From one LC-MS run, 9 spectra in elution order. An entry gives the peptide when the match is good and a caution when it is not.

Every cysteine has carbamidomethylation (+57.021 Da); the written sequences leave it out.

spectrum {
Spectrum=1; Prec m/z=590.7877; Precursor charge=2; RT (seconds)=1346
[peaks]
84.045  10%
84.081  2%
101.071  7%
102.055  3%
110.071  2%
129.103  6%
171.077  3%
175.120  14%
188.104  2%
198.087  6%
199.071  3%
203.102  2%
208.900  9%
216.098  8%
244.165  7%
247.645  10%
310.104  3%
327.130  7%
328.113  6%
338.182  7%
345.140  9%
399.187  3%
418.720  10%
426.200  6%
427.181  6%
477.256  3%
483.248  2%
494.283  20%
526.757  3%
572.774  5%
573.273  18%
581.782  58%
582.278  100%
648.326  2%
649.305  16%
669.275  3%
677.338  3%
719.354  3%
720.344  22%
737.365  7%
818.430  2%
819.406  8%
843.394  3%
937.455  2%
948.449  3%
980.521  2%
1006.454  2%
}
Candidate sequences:
* QSEVAGDRYR (99%)
Share of listed intensity explained: 82%
Source protein: Uncharacterized protein (RAM_00205, A0A9R0NQ32)
Position in protein: 102-111
Observed mass: 1179.561 Da
Fragment assignments:
| m/z | ion |
|---|---|
| 84.045 | Imm-E-H2O |
| 101.071 | a1 |
| 102.055 | Imm-E |
| 175.120 | y1 |
| 188.104 | a2 |
| 198.087 | b2-H2O |
| 199.071 | b2-NH3 |
| 216.098 | b2 |
| 327.130 | b3-H2O |
| 328.113 | b3-NH3 |
| 338.182 | y2 |
| 345.140 | b3 |
| 418.720 | y7++ |
| 426.200 | b4-H2O |
| 427.181 | b4-NH3 |
| 477.256 | y3-NH3 |
| 483.248 | y8++ |
| 494.283 | y3 |
| 526.757 | y9++ |
| 581.782 | parent-H2O++ |
| 582.278 | parent-NH3++ |
| 648.326 | y5-H2O |
| 649.305 | y5-NH3 |
| 669.275 | b7-H2O |
| 719.354 | y6-H2O |
| 720.344 | y6-NH3 |
| 737.365 | y6 |
| 818.430 | y7-H2O |
| 819.406 | y7-NH3 |
| 843.394 | b8 |
| 948.449 | y8-NH3 |
| 1006.454 | b9 |

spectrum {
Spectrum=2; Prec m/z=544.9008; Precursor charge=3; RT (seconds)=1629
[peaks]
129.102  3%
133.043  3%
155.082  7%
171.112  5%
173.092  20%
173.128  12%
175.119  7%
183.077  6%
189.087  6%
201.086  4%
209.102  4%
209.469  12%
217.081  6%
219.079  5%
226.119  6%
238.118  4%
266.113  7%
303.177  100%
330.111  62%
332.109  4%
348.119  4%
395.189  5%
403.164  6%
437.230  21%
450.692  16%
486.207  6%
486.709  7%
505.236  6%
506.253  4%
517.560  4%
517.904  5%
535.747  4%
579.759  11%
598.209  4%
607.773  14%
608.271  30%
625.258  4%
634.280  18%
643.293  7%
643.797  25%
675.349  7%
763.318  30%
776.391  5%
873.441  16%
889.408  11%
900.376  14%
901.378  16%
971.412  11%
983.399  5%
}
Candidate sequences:
* EAM[Oxidation]AGSVAHEESDQR (99%)
Share of listed intensity explained: 63%
Source protein: Transcriptional repressor NrdR (nrdR, A0A9R0NUK0)
Position in protein: 103-117
Observed mass: 1631.681 Da
Fragment assignments:
| m/z | ion |
|---|---|
| 171.112 | int. VA |
| 173.092 | a2 |
| 175.119 | y1 |
| 183.077 | b2-H2O |
| 189.087 | int. ES-CO |
| 201.086 | b2 |
| 209.102 | int. AH |
| 217.081 | int. ES |
| 219.079 | int. AM[Oxidation] |
| 303.177 | y2 |
| 330.111 | b3-H2O |
| 332.109 | int. ESD |
| 348.119 | b3 |
| 450.692 | y7++ |
| 486.207 | y8++ |
| 505.236 | y4 |
| 535.747 | y9++ |
| 607.773 | y11++ |
| 634.280 | y5 |
| 643.293 | y12++ |
| 763.318 | y6 |
| 900.376 | y7 |
| 901.378 | y7 iso1 |
| 971.412 | y8 |

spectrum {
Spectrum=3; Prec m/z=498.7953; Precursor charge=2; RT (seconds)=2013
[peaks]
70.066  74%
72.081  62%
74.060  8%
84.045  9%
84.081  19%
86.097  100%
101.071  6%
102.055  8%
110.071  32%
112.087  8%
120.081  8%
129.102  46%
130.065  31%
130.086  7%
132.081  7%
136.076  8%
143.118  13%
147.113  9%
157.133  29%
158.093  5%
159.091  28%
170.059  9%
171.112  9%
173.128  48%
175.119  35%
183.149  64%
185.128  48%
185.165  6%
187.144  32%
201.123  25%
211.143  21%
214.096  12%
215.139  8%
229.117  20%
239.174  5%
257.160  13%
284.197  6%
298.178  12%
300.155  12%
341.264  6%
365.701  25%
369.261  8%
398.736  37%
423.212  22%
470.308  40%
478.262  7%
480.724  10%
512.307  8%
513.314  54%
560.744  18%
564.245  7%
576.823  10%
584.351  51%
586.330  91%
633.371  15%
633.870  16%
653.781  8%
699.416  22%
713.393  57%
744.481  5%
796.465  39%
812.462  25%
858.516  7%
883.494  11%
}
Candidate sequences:
* LAVEAPAAVR (99%)
Share of listed intensity explained: 40%
Source protein: Aldo/keto reductase (RAM_24935, A0A9R0NZJ5)
Position in protein: 226-235
Observed mass: 995.576 Da
Fragment assignments:
| m/z | ion |
|---|---|
| 70.066 | Imm-P |
| 72.081 | Imm-V |
| 84.045 | Imm-E-H2O |
| 86.097 | Imm-L/I |
| 102.055 | Imm-E |
| 112.087 | Imm-R-NH3 |
| 157.133 | a2 |
| 158.093 | y1-NH3 |
| 175.119 | y1 |
| 185.128 | b2 |
| 257.160 | y5++ |
| 284.197 | b3 |
| 300.155 | int. AVE |
| 513.314 | y5 |
| 584.351 | y6 |
| 713.393 | y7 |
| 812.462 | y8 |
| 883.494 | y9 |
Probable second peptide in the scan: SIPISPQVR (2+), giving b2 201.123, b3 298.178, y5 586.330, y6 699.416, y7 796.465

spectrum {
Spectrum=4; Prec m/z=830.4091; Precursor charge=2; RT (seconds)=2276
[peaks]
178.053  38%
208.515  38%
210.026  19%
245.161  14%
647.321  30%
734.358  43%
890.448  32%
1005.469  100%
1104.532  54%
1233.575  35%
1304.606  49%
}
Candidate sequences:
* LGGQAEVDGVSGTWQR (90%)
Share of listed intensity explained: 76%
Source protein: Circadian input-output histidine kinase CikA (RAM_34820, A0A9R0P368)
Position in protein: 814-829
Observed mass: 1658.804 Da
Fragment assignments:
| m/z | ion |
|---|---|
| 647.321 | y5 |
| 734.358 | y6 |
| 890.448 | y8 |
| 1005.469 | y9 |
| 1104.532 | y10 |
| 1233.575 | y11 |
| 1304.606 | y12 |

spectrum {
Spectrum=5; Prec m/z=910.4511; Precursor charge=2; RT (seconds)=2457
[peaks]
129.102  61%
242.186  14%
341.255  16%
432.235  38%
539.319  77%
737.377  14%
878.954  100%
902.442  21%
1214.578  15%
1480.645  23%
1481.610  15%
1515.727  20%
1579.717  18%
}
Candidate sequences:
* KIVSDGNGM[Oxidation]NAWVAWR (60%)
* none of these (40%)
Observed mass: 1818.888 Da
Fragment assignments:
| m/z | ion |
|---|---|
| 242.186 | b2 |
| 341.255 | b3 |
| 432.235 | y3 |

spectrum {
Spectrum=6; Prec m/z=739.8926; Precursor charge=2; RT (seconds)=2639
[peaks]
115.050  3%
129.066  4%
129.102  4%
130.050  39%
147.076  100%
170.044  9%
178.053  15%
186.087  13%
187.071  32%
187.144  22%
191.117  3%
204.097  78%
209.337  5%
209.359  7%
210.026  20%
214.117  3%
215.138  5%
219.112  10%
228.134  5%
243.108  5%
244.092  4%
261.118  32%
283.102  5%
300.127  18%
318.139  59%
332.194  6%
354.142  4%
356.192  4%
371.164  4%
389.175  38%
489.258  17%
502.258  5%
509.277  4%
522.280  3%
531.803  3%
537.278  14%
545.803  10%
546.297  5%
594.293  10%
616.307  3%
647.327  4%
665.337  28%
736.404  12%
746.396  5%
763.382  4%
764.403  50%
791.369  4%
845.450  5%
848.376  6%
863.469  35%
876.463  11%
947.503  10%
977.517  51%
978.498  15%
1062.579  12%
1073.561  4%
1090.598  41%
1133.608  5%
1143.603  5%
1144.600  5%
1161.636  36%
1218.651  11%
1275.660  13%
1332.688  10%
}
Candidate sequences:
* TLGAGHGAVVNLAGGGQ (99%)
Share of listed intensity explained: 82%
Source protein: NADH-quinone oxidoreductase (RAM_02695, A0A9R0NR27)
Position in protein: 807-823
Observed mass: 1477.771 Da
Fragment assignments:
| m/z | ion |
|---|---|
| 115.050 | int. GG |
| 129.066 | y1-H2O |
| 130.050 | y1-NH3 |
| 147.076 | y1 |
| 186.087 | y2-H2O |
| 187.071 | y2-NH3 |
| 187.144 | a2 |
| 204.097 | y2 |
| 214.117 | int. VN |
| 215.138 | b2 |
| 228.134 | int. NL |
| 243.108 | y3-H2O |
| 244.092 | y3-NH3 |
| 261.118 | y3 |
| 300.127 | y4-H2O |
| 318.139 | y4 |
| 356.192 | int. NLAG |
| 389.175 | y5 |
| 489.258 | b11++ |
| 502.258 | y6 |
| 537.278 | b6 |
| 545.803 | b12++ |
| 594.293 | b7 |
| 616.307 | y7 |
| 647.327 | b8-H2O |
| 665.337 | b8 |
| 736.404 | a9 |
| 746.396 | b9-H2O |
| 764.403 | b9 |
| 845.450 | b10-H2O |
| 863.469 | b10 |
| 977.517 | b11 |
| 1073.561 | b12-NH3 |
| 1090.598 | b12 |
| 1144.600 | b13-NH3 |
| 1161.636 | b13 |
| 1218.651 | b14 |
| 1275.660 | b15 |
| 1332.688 | b16 |

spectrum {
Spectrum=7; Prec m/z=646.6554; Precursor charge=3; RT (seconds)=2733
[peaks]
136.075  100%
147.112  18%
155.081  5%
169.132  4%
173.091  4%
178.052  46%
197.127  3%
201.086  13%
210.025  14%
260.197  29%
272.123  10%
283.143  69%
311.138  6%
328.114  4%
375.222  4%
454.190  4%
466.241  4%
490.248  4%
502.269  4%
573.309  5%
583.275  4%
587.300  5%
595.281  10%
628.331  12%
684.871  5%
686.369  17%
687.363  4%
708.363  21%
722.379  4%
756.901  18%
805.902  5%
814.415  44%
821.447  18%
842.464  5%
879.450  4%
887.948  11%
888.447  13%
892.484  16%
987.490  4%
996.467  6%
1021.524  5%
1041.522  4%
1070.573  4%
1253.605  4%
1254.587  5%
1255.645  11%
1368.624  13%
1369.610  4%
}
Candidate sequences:
* YFDGSLGQIDRVPDDLK (90%)
Share of listed intensity explained: 63%
Source protein: Ribonucleoside-diphosphate reductase (RAM_14635, A0A9R0U8C9)
Position in protein: 813-829
Observed mass: 1936.944 Da
Fragment assignments:
| m/z | ion |
|---|---|
| 136.075 | Imm-Y |
| 147.112 | y1 |
| 169.132 | int. VP-CO |
| 197.127 | int. VP |
| 260.197 | y2 |
| 283.143 | a2 |
| 311.138 | b2 |
| 328.114 | int. PDD |
| 375.222 | y3 |
| 490.248 | y4 |
| 587.300 | y5 |
| 628.331 | y11++ |
| 684.871 | y12++ |
| 686.369 | y6 |
| 756.901 | y14++ |
| 805.902 | y15-NH3++ |
| 814.415 | y15++ |
| 842.464 | y7 |
| 887.948 | y16++ |
| 888.447 | y16++ iso1 |
| 1070.573 | y9 |
| 1255.645 | y11 |
Probable second peptide in the scan: EAAEALLEFGSR (2+), giving b2 201.086, b3 272.123, y4 466.241, y5 595.281, y6 708.363, y7 821.447, y8 892.484, y9 1021.524

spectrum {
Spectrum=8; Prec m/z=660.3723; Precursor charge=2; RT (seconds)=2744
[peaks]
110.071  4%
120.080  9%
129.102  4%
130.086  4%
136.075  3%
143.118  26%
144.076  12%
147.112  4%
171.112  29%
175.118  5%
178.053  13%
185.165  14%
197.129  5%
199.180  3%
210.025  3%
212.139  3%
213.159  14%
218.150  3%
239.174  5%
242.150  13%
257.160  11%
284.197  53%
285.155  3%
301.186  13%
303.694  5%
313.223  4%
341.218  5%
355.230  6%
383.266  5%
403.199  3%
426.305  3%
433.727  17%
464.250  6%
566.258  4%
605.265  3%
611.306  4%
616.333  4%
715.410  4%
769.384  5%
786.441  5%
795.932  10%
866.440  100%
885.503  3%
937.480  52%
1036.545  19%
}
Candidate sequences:
* GILVAPGTFYGPK (99%)
Share of listed intensity explained: 73%
Source protein: N-succinyldiaminopimelate aminotransferase (RAM_05225, A0A9R0NRY2)
Position in protein: 326-338
Observed mass: 1318.730 Da
Fragment assignments:
| m/z | ion |
|---|---|
| 120.080 | Imm-F |
| 129.102 | y1-H2O |
| 130.086 | y1-NH3 |
| 136.075 | Imm-Y |
| 143.118 | a2 |
| 147.112 | y1 |
| 171.112 | b2 |
| 185.165 | int. LV-CO |
| 213.159 | int. LV |
| 284.197 | b3 |
| 301.186 | y3 |
| 383.266 | b4 |
| 403.199 | int. PGTF |
| 433.727 | y8++ |
| 464.250 | y4 |
| 566.258 | int. PGTFY |
| 769.384 | y7 |
| 866.440 | y8 |
| 937.480 | y9 |
| 1036.545 | y10 |

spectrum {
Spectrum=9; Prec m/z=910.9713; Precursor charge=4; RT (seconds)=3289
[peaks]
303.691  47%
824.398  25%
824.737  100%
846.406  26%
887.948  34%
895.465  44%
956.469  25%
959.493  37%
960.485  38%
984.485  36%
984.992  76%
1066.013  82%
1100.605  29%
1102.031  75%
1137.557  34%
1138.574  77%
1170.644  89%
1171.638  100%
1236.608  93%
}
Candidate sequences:
* DLDLLRPIYAPTAAYGHFGRPELDLPWESTAR (60%)
* none of these (40%)
Observed mass: 3639.856 Da
Fragment assignments:
| m/z | ion |
|---|---|
| 824.398 | y22+++ |
| 846.406 | y7 |
| 959.493 | y8 |
| 984.485 | y17++ |
| 984.992 | y17++ iso1 |
| 1066.013 | y18++ |
| 1170.644 | b10 |
| 1171.638 | b10 iso1 |

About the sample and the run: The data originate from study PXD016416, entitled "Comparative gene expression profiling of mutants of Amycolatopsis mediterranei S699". Species sampled: Amycolatopsis mediterranei S699. Proteome profiling compares wild type Amycolatopsis mediterranei S699 with the mutant DCO#34, which produces 24-desmethylrifamycin B, at 42 h and 96 h of growth to study how rifamycin and its analog are made. A strain that does not produce the analog serves as negative control. Sample conditions: material: cells. Digestion enzyme: trypsin. Acquisition instrument: Q Exactive.